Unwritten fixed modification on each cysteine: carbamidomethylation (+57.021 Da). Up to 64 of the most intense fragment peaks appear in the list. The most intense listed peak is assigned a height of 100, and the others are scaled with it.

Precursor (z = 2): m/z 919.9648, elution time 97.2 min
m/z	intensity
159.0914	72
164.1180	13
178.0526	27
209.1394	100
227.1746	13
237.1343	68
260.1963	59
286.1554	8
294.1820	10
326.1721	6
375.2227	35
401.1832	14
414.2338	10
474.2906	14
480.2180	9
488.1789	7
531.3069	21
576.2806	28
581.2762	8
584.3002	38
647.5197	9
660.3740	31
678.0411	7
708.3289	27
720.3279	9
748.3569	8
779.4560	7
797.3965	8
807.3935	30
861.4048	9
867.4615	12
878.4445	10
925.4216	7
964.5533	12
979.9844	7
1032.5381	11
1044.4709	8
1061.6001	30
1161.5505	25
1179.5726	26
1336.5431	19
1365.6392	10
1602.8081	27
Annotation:
mz,ion
159.0914,immonium W
209.1394,a2
237.1343,b2
260.1963,y2
286.1554,internal VW
375.2227,y3
401.1832,internal WVD
474.2906,y4
480.2180,b5
581.2762,b12-H2O²⁺
660.3740,y5
708.3289,b7
807.3935,b8
878.4445,b9
1032.5381,y9
1161.5505,b12-H2O
1179.5726,b12
1365.6392,b13
1602.8081,y15
Possible sequences:
1) HVGADDLVADSVWVDIK - firm, 99%
Modified residues: none
Elemental formula: C82H127N21O27
Precursor error: -3.3 ppm
Share of listed intensity explained: 64%
Backbone bonds with an ion: 9 of 16
Neutral mass: 1837.915 Da
Peptide ends: one end was not made by the enzyme

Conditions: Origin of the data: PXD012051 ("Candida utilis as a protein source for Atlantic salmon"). Sampled organism(s): Salmo salar. Plasma diluted to 40 µg protein, in-solution trypsin digestion, ZipTip C18 cleanup; nanoLC on 50 cm Acclaim PepMap C18 coupled to Q Exactive, DDA top-10 HCD, label-free MS1 quantification with MaxQuant. Sample conditions: material: blood plasma. Digestion of the proteins employed trypsin. The measurements were made on Q Exactive.